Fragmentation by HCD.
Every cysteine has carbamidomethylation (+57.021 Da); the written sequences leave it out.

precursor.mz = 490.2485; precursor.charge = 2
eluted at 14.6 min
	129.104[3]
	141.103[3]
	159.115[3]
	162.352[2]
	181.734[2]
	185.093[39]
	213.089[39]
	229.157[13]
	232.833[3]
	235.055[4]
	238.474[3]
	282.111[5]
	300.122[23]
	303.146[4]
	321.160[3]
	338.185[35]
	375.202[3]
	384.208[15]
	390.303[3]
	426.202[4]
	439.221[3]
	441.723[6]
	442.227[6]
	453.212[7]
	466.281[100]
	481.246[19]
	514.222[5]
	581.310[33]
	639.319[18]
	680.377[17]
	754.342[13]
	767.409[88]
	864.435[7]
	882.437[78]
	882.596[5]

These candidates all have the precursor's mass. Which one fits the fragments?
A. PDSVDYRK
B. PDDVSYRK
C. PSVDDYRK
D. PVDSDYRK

Answer: A (PDSVDYRK).

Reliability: secure
Fragment matches:
y3+ 466.281
y6+ 767.409
y7+ 882.437
b2+ 213.089
a2+ 185.093
y4+ 581.310
b3+ 300.122
precursor-H2O++ 481.246
y5+ 680.377
y6++ 384.208
y7-H2O+ 864.435
y7++ isotope 442.227
y7++ 441.723
b5+ 514.222
b3-H2O+ 282.111
y1-H2O+ 129.104
y6-H2O++ 375.202